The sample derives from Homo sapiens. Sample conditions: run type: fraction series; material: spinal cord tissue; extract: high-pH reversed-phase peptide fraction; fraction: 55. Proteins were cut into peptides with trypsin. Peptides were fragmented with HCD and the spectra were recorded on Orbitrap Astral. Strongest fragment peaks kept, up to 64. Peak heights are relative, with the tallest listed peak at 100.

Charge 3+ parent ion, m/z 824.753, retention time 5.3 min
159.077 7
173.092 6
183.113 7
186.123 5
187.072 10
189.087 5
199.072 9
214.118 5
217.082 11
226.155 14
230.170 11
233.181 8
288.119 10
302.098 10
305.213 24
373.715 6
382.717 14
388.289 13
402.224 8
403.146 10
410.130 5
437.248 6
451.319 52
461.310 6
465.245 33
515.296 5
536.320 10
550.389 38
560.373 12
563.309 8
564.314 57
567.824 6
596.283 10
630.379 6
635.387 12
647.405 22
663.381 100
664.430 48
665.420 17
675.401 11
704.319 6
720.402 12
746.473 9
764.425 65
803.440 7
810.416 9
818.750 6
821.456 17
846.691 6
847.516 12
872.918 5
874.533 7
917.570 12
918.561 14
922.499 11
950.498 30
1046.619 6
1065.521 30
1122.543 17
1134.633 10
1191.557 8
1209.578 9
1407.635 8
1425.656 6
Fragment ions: 663.381 = b3+, 764.425 = b4+, 564.314 = b2+, 451.319 = y1+, 550.389 = y2+, 465.245 = b1+, 950.498 = b6+, 1065.521 = b7+, 305.213 = whole tag, 647.405 = y3+, 1122.543 = b8+, 821.456 = b5+, 918.561 = y6+, 635.387 = a3+, 847.516 = y5+, 217.082 = internal SE, 922.499 = a6+, 302.098 = internal GED, 403.146 = internal TGED, 288.119 = internal TGE, 1134.633 = y8+, 187.072 = internal GE, 536.320 = a2+, 199.072 = internal SE-H2O, 1209.578 = b9+, 746.473 = y4+, 1191.557 = b9-H2O+, 1407.635 = b11-H2O+, 159.077 = internal TG, 803.440 = b5-H2O+, 1425.656 = b11+, 818.750 = precursor-H2O+++, 173.092 = internal AT, 567.824 = y8++, 437.248 = a1+, 630.379 = y3-NH3+, 189.087 = internal SE-CO, 515.296 = y7-H2O++
Potential peptides: {"(tmtpro)-C(cam)VVTGEDGSESEATVN(-nh3)VK(tmtpro)": "leaning"}
Measured neutral mass: 2471.237 Da